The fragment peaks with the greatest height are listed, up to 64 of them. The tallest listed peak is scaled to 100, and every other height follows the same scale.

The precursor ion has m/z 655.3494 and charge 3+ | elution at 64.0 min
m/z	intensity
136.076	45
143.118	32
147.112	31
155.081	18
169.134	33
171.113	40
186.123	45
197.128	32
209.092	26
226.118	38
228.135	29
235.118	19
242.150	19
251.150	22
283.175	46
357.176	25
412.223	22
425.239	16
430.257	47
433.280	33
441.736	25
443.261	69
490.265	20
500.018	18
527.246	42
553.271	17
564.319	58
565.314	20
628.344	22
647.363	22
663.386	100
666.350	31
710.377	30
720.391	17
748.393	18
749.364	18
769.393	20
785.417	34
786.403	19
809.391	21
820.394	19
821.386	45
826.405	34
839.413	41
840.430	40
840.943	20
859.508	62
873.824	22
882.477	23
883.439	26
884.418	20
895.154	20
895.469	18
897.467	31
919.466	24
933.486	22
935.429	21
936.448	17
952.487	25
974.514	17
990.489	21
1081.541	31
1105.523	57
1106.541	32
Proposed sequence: VANPSHLEAADPVVMGKTK
ID confidence: high
Mods: none | Chemical formula: C85H142N24O27S | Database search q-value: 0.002 | Source protein: 2-oxoglutarate dehydrogenase complex component E1 (Ogdh, Q60597) | Observed mass: 1963.026 Da | Cleavage: one end was not made by the enzyme
Explained peaks:
136.076	45	unknown
143.118	32	a2
147.112	31	y1
155.081	18	unknown
169.134	33	unknown
171.113	40	b2
186.123	45	unknown
197.128	32	unknown
209.092	26	unknown
226.118	38	unknown
228.135	29	unknown
235.118	19	unknown
242.150	19	unknown
251.150	22	unknown
283.175	46	unknown
357.176	25	unknown
412.223	22	unknown
425.239	16	unknown
430.257	47	y8 2+
433.280	33	y4
441.736	25	unknown
443.261	69	unknown
490.265	20	unknown
500.018	18	unknown
527.246	42	unknown
553.271	17	b11 2+
564.319	58	y5
565.314	20	unknown
628.344	22	unknown
647.363	22	unknown
663.386	100	y6
666.350	31	unknown
710.377	30	unknown
720.391	17	unknown
748.393	18	y14 2+
749.364	18	unknown
769.393	20	unknown
785.417	34	unknown
786.403	19	unknown
809.391	21	unknown
820.394	19	unknown
821.386	45	unknown
826.405	34	unknown
839.413	41	unknown
840.430	40	y16 2+
840.943	20	unknown
859.508	62	y8
873.824	22	unknown
882.477	23	unknown
883.439	26	unknown
884.418	20	unknown
895.154	20	unknown
895.469	18	unknown
897.467	31	y17 2+
919.466	24	b9
933.486	22	unknown
935.429	21	unknown
936.448	17	unknown
952.487	25	unknown
974.514	17	unknown
990.489	21	b10
1081.541	31	unknown
1105.523	57	b11
1106.541	32	unknown

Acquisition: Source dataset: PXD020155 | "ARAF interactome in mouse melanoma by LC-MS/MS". Species sampled: Mus musculus. Recorded for this sample: strain: NRAS-mutated mouse melanoma cells; material: cultured melanoma cells; medium: HAM F-12 with 10% fetal bovine serum; extract: anti-ARAF immunoprecipitation, on-bead tryptic digest. Enzyme: trypsin. MS/MS on Q Exactive HF-X, fragmentation by HCD.